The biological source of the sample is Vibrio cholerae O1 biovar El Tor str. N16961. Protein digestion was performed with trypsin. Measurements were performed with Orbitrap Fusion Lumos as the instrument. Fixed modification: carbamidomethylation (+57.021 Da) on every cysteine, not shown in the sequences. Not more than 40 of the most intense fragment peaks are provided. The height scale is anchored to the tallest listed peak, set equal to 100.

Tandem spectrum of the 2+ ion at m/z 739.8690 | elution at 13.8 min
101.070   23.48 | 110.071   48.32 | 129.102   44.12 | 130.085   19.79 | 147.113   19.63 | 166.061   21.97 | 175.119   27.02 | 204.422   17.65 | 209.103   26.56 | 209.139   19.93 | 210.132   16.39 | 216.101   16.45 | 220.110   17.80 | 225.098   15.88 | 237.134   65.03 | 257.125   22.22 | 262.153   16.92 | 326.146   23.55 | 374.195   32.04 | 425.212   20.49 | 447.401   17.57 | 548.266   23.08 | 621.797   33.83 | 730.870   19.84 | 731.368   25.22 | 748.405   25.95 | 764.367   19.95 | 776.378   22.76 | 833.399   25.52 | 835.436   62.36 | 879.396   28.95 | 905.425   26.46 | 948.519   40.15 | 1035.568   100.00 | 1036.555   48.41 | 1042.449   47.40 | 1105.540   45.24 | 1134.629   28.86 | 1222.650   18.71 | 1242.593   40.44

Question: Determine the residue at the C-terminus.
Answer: K = lysine.

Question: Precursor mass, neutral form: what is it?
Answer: The expression (m/z − 1.00728) × 2 evaluates to 1477.723 Da.

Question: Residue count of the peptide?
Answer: 13 residues.

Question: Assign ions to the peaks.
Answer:
y1 147.113
y5 548.266
y7 776.378
y8 905.425
y10 1105.540
y11 1242.593
y11^2+ 621.797
b2 237.134
b3 374.195
y1-H2O 129.102
y1-NH3 130.085
a2 209.139
immonium H 110.071

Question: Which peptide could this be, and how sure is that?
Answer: VHHSIEEVAENSK
Estimated confidence: 99%
Probably co-isolated: AGQSVSLSGQRPYK [z=2] - b3 257.125, y6 748.405, y7 835.436, y8 948.519, y10 1134.629